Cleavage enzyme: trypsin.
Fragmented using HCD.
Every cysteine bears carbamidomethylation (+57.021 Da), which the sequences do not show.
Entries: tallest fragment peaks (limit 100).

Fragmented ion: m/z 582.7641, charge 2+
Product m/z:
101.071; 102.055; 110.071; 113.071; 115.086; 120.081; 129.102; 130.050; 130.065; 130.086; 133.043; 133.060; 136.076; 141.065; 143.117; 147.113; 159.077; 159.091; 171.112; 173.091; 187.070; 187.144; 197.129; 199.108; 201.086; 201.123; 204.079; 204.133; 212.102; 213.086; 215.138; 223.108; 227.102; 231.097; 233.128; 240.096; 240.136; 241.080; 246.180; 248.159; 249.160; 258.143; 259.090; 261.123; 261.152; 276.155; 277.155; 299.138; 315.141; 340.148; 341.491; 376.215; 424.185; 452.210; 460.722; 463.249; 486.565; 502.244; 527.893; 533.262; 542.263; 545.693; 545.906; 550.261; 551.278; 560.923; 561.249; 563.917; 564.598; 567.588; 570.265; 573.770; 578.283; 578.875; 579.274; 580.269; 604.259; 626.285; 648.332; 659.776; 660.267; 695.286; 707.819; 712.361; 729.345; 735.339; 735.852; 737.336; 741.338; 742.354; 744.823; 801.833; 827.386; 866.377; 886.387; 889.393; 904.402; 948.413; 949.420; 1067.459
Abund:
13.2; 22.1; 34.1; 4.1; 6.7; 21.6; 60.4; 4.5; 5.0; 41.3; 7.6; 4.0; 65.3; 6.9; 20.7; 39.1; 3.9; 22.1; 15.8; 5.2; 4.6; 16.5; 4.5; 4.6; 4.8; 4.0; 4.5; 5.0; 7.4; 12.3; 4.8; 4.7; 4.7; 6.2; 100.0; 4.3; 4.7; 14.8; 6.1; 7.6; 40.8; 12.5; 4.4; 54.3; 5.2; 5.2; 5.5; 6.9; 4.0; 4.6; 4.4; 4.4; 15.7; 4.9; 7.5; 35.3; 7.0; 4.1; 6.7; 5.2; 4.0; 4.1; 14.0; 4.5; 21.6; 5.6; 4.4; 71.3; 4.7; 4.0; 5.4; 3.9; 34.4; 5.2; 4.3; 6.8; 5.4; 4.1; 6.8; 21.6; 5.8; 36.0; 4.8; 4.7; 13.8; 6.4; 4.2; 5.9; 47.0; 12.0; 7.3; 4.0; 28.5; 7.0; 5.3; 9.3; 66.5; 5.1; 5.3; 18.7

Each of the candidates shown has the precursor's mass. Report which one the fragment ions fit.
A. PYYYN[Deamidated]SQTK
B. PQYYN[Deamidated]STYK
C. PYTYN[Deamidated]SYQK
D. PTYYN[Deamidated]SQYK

A - PYYYN[Deamidated]SQTK.

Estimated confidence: 0.99
Fragment assignments: 147.113: y1 | 248.159: y2 | 376.215: y3 | 463.249: y4 | 578.283: y5 | 741.338: y6 | 904.402: y7 | 1067.459: y8 | 261.123: b2 | 424.185: b3 | 129.102: y1-H2O | 130.086: y1-NH3 | 561.249: y5-NH3 | 886.387: y7-H2O | 233.128: a2 | 101.071: imm. Q | 136.076: imm. Y